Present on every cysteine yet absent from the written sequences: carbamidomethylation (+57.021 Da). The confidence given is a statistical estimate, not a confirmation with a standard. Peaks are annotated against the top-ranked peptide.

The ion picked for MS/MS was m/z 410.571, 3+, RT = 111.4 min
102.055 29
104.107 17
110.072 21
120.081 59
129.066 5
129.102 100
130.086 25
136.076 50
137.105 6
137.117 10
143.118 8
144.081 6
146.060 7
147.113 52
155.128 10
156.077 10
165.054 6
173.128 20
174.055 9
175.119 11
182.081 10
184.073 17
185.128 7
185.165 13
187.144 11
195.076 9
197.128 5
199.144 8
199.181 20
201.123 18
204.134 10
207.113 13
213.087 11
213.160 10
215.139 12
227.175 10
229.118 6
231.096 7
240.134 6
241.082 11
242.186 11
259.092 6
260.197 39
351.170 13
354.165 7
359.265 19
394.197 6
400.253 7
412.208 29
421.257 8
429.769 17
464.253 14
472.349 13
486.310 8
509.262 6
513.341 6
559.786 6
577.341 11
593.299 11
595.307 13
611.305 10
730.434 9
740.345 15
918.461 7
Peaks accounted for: y(1)-H2O at 129.102 | y(1) at 147.113 | y(2) at 260.197 | a(1) at 102.055 | y(1)-NH3 at 130.086 | y(3) at 359.265 | y(7)(2+) at 429.769 | b(6)-H2O at 740.345 | y(4) at 472.349 | b(2)-H2O at 241.082 | y(2)-H2O at 242.186 | b(5)-H2O at 611.305 | y(6) at 730.434 | y(8)(2+) at 486.310 | y(7)-NH3(2+) at 421.257 | a(2) at 231.096 | b(3)-H2O at 354.165 | b(2) at 259.092
Peptide: EELKEELVLK (0.99)
Modified residues: none; Chemical formula: C55H96N12O19; Share of listed intensity explained: 40%; Bond coverage: 7 of 9; Protein match: Transport and Golgi organization protein 1 homolog (MIA3, Q5JRA6)

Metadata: Sample from Homo sapiens. Experimental condition: material: prostate tissue (FFPE); method: Super-SILAC spike-in, Q Exactive; extract: whole cell protein extract, FASP, SAX fractionated. The proteins had been digested by trypsin. Precursor fragmentation: HCD.